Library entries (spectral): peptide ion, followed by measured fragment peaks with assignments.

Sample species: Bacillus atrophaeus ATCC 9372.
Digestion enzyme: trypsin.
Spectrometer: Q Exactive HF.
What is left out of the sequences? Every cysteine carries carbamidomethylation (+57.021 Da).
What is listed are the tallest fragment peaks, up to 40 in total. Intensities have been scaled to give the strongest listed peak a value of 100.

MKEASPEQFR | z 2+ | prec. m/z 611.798
104.053 13 imm M
118.670 4
129.102 97
167.055 10
168.055 5
215.120 5
217.872 5
221.084 10
224.138 4
239.095 26
240.095 13
240.135 5
241.093 6
246.562 4
260.142 15 b2+
285.008 13
286.138 6
287.008 4
299.060 18
301.058 7
355.069 75
356.069 100
357.067 45
371.171 7 b3-H2O+
389.183 12 b3+
416.034 8
418.994 6
419.996 7
546.273 12 y9++
676.337 35 y5+
763.374 30 y6+
764.368 6
772.423 5
786.404 7
834.408 54 y7+
945.434 8 y8-H2O+
963.448 79 y8+
1091.534 7 y9+
1263.119 5
Chance of being right: 0.99

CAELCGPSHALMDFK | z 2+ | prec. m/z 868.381
129.102 29 y1-H2O+
130.086 16 y1-NH3+
132.006 11
147.113 20 y1+
160.794 12
180.929 11
185.164 14
200.674 10
204.079 32 a2+
213.076 11
222.959 11
223.213 10
232.074 56 b2+
235.112 11
258.116 10
294.180 54 y2+
361.115 100 b3+
409.208 21 y3+
460.147 10
474.200 30 b4+
507.260 12
724.357 19 y6+
743.835 15 y13-H2O++
781.819 16
845.865 30
858.888 17
859.367 16 precursor-H2O++
861.431 16 y7+
1045.501 28 y9+
1083.435 18 b10+
1102.520 46 y10+
1262.571 61 y11+
1263.551 20
1375.638 23 y12+
1442.582 27 b13+
Chance of being right: 0.99

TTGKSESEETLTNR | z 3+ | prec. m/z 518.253
129.102 8
130.086 8
140.298 2
149.044 11
157.096 4
167.055 21
175.106 5 a2+
176.140 2
186.123 3
203.102 3 b2+
223.063 4
239.094 8
281.051 13
289.161 2 y2+
299.061 100
341.015 2
344.977 18
355.069 4
359.028 15
361.247 3
390.208 17 y3+
414.980 4
415.036 30
442.401 2
491.497 2
503.292 12 y4+
604.341 13 y5+
616.313 3
675.824 5 y12++
733.377 5 y6+
1165.530 4 y10+
Chance of being right: 0.99

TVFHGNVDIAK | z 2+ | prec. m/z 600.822
84.081 43 imm K-NH3
86.097 90 imm L/I
104.053 15
110.071 70 imm H
120.081 26 imm F
129.102 65 y1-H2O+
130.086 40 y1-NH3+
147.112 74 y1+
173.092 25
173.128 99 a2+
201.087 38
201.123 55 b2+
215.138 13
218.149 49 y2+
257.138 16 internal FH-CO
278.153 29
285.134 34 internal FH
331.234 33 y3+
427.229 81 y8++
483.244 24 b9-H2O++
485.250 16 b4+
493.274 26
500.763 77 y9++
523.222 21
544.318 33
593.786 11
643.387 14
647.811 15
670.289 23
679.805 17
716.392 100 y7+
755.385 13 b7+
783.374 12
825.412 22
848.487 20
853.451 46 y8+
854.443 22
870.409 58 b8+
983.486 18 b9+
1000.523 32 y9+
Chance of being right: 0.99